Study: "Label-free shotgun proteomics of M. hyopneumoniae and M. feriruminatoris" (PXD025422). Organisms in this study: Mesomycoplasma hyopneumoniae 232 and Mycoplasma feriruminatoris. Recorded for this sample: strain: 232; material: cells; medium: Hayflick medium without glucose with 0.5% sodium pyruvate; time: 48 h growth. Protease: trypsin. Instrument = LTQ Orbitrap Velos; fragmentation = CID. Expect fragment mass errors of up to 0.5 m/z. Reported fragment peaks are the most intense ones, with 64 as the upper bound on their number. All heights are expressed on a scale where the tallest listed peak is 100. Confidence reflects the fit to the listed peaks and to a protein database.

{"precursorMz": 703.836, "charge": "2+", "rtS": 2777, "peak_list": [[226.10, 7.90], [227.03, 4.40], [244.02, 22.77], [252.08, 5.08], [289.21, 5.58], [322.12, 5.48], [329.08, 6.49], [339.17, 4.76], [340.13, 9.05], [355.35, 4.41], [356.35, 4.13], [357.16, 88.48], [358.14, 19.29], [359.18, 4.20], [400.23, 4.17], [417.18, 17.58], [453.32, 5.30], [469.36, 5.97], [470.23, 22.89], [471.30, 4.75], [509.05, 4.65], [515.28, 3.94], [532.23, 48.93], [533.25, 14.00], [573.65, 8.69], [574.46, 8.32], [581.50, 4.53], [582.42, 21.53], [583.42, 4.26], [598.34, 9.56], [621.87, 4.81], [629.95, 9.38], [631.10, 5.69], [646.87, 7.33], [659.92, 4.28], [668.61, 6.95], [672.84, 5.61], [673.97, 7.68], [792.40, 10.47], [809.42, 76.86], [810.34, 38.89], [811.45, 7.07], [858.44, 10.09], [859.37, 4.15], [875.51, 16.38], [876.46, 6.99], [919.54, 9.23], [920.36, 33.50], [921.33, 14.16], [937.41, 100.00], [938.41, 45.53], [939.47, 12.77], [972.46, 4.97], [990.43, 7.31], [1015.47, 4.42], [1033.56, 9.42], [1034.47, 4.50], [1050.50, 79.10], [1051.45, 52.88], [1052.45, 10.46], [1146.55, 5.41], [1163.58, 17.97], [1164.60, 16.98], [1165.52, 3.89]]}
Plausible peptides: {"NEIIQNYDQNR": "almost certain"}
Modifications: none
Calculated monoisotopic mass: 1405.6586 Da
Intensity explained: 83%
Cleavages seen: 8 of 10
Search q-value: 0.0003
From protein: Isoleucine--tRNA ligase (ileS, Q602B7)
Position in protein: 677-687
Protein's organism: Mesomycoplasma hyopneumoniae
Interpreted peaks: 289.21 is y2 | 417.18 is y3 | 532.23 is y4 | 809.42 is y6 | 937.41 is y7 | 469.36 is y7++ | 1050.50 is y8 | 1163.58 is y9 | 582.42 is y9++ | 646.87 is y10++ | 244.02 is b2 | 357.16 is b3 | 470.23 is b4 | 598.34 is b5 | 875.51 is b7 | 990.43 is b8 | 400.23 is y3-NH3 | 515.28 is y4-NH3 | 792.40 is y6-NH3 | 920.36 is y7-NH3 | 1033.56 is y8-NH3 | 1146.55 is y9-NH3 | 226.10 is b2-H2O | 339.17 is b3-H2O | 340.13 is b3-NH3 | 453.32 is b4-NH3 | 858.44 is b7-NH3 | 972.46 is b8-H2O | 358.14 is b3 iso1 | 471.30 is b4 iso1 | 533.25 is y4 iso1 | 810.34 is y6 iso1 | 859.37 is b7-NH3 iso1 | 876.46 is b7 iso1 | 921.33 is y7-NH3 iso1 | 938.41 is y7 iso1 | 1034.47 is y8-NH3 iso1 | 1051.45 is y8 iso1